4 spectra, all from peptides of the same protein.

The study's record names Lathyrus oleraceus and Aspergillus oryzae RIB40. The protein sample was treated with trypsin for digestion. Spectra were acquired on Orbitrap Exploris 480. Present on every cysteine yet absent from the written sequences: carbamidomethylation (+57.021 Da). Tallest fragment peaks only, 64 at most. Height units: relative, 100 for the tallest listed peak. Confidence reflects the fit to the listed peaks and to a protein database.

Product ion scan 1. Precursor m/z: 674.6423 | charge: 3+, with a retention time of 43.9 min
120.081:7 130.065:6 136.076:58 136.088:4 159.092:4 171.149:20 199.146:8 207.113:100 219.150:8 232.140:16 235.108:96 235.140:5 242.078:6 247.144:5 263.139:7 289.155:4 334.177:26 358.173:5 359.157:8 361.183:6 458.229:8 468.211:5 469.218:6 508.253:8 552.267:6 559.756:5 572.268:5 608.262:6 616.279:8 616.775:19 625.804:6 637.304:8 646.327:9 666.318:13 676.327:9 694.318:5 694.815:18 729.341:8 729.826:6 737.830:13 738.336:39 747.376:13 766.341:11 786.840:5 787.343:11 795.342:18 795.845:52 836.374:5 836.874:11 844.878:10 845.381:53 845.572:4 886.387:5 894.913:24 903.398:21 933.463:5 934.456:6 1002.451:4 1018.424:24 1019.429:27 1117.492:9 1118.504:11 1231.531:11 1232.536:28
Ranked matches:
#1 AYVVDSGVNVDHEEFEGR [0.99]
Peak assignments: y2 232.14, y3 361.18, y4 508.25, y5 637.30, y6 766.34, y7 903.40, y8 1018.42, y9 1117.49, y10 1231.53, y10++ 616.28, y12++ 694.32, y13++ 737.83, y14++ 795.34, y15++ 844.88, b2 235.11, b3 334.18, y14-NH3++ 786.84, y15-NH3++ 836.37, a2 207.11, int. VV-CO 171.15, int. VV 199.15, int. YV 263.14, int. SGVN 358.17, int. VDSG 359.16, imm(F) 120.08, imm(Y) 136.08, y8 M+1 1019.43, y9 M+1 1118.50

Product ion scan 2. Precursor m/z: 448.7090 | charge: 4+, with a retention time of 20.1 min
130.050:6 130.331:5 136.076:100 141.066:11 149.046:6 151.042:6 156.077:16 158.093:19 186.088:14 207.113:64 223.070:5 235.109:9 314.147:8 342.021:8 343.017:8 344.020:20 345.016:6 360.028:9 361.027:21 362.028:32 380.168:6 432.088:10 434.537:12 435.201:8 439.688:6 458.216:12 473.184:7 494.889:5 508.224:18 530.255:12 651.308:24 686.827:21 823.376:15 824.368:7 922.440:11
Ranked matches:
#1 AYNAAGGQHVDSIGHGTH [0.99]
Peak assignments: y1 156.08, y3 314.15, y5 508.22, y8 823.38, y9 922.44, y10++ 530.26, y13++ 651.31, y13+++ 434.54, y14++ 686.83, y14+++ 458.22, b2 235.11, a2 207.11, int. NA-CO 158.09, int. NA 186.09, int. GGQH 380.17, imm(Y) 136.08

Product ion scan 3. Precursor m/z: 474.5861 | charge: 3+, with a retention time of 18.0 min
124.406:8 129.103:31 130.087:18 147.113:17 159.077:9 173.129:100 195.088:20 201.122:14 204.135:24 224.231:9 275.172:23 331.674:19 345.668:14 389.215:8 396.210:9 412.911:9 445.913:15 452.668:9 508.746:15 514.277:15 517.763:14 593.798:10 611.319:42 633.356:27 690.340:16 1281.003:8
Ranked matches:
#1 SIGHGTHVSGTIAGK [0.99]
Peak assignments: y1 147.11, y2 204.14, y3 275.17, y7 633.36, y11++ 514.28, y13++ 611.32, b2 201.12, b7 690.34, b7++ 345.67, b11++ 517.76, y1-H2O 129.10, y1-NH3 130.09, b11-H2O++ 508.75, a2 173.13, int. GT 159.08, int. GH 195.09

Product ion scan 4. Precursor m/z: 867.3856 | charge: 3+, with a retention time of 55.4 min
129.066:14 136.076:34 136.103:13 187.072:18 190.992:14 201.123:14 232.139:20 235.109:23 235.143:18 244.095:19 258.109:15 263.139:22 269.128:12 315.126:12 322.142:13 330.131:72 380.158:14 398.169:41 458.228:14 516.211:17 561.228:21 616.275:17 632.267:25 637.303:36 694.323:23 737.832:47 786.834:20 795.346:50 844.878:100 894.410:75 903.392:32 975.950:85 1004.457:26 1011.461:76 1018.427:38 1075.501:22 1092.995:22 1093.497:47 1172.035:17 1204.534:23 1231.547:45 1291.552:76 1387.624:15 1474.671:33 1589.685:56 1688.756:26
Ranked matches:
#1 AGEGTYAYVVDSGVNVDHEEFEGR [0.99]
Peak assignments: y2 232.14, y5 637.30, y7 903.39, y8 1018.43, y10 1231.55, y10++ 616.28, y12 1387.62, y12++ 694.32, y13 1474.67, y13++ 737.83, y14 1589.69, y14++ 795.35, y15 1688.76, y15++ 844.88, y16++ 894.41, y17++ 975.95, y19++ 1093.00, y21++ 1172.04, b2 129.07, b3 258.11, b4 315.13, b10 1011.46, y14-NH3++ 786.83, b5-H2O 398.17, b6-H2O 561.23, b7-H2O 632.27, b23-H2O++ 1204.53, int. GE 187.07, int. YA 235.11, int. YV-CO 235.14, int. GEG 244.10, int. YV 263.14, int. GTY 322.14, imm(Y) 136.08, y19++ M+1 1093.50

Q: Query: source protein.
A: Alkaline protease 1 (alp1, P12547, Aspergillus oryzae).

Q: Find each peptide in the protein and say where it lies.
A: AGEGTYAYVVDSGVNVDHEEFEGR (152-175), AYVVDSGVNVDHEEFEGR (158-175), AYNAAGGQHVDSIGHGTH (179-196), SIGHGTHVSGTIAGK (190-204).

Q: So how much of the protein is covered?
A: Of 403 residues, they cover 50 (12%).